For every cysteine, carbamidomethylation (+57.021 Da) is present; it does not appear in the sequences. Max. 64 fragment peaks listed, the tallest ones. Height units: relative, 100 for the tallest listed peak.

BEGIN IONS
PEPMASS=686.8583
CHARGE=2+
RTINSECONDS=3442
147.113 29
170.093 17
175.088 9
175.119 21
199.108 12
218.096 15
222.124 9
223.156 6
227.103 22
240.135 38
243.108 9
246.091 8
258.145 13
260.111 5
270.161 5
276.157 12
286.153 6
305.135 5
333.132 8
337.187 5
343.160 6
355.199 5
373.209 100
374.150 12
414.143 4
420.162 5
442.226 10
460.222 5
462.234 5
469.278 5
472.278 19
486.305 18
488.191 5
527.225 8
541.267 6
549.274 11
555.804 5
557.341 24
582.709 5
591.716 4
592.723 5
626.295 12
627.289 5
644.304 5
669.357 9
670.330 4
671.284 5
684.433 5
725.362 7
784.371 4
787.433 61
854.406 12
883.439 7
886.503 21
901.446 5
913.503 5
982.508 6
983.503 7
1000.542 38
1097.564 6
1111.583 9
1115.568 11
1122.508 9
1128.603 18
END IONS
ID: EKW(ox)NDLVVPEK [90%]
Modifications: oxidation on W3; Calculated monoisotopic mass: 1371.7034 Da; Intensity explained: 37%; Bond coverage: 7 of 10; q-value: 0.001; Observed mass: 1371.702 Da; Order taken from the database: E1-K2, N4-D5, L6-V7
Matched peaks:
147.113,y1
276.157,y2
373.209,y3
472.278,y4
684.433,y6
913.503,y8
1115.568,y9
258.145,b2
460.222,b3
901.446,b7
1097.564,b9
355.199,y3-H2O
240.135,b2-H2O
671.284,b5-H2O
784.371,b6-H2O
883.439,b7-H2O
442.226,b7-H2O²⁺
982.508,b8-H2O
343.160,int(NDL)

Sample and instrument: Species: Bombyx mori. Sample conditions: material: whole animal; time: egg, freshly laid (white); stage: egg. The proteins had been digested by trypsin. Fragmentation was carried out by HCD, with Orbitrap Exploris 480 as the instrument.